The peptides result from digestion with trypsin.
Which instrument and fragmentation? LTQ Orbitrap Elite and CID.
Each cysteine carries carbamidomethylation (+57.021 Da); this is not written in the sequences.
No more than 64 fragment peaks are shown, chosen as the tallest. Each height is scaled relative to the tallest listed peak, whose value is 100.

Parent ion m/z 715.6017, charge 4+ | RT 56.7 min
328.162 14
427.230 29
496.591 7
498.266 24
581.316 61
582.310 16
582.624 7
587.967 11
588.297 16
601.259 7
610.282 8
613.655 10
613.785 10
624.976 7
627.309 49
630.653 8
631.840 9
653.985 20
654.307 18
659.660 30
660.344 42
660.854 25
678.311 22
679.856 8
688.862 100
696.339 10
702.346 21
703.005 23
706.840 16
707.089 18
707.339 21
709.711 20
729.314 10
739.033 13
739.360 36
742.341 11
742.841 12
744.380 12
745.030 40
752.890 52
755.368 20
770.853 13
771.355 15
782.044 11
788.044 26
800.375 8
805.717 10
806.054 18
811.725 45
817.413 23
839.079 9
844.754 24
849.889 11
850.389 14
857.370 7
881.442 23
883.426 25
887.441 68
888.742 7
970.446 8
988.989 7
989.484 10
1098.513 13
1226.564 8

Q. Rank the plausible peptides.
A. AQQVAEQQSQQEQGGTPPAPHSPFRR
How sure: 0.99

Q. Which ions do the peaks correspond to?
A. b3 = 328.162, b4 = 427.230, b5 = 498.266, y10++ = 581.316, y16+++ = 587.967, y16+++ isotope = 588.297, b6-NH3 = 610.282, b6 = 627.309, y17+++ = 630.653, y11++ = 631.840, y18+++ = 659.660, y12++ = 660.344, y13-H2O++ = 679.856, y13++ = 688.862, y19+++ = 702.346, y14-NH3++ = 744.380, y20+++ = 745.030, y14++ = 752.890, b7 = 755.368, y21+++ = 788.044, y22+++ = 811.725, y15++ = 817.413, y23+++ = 844.754, y16++ = 881.442, b8 = 883.426, y24+++ = 887.441, y18++ = 988.989, y18++ isotope = 989.484, b10 = 1098.513, b11 = 1226.564

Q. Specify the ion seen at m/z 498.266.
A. Peak m/z 498.266 -> b5: the first 5 residues (AQQVA), charge 1+.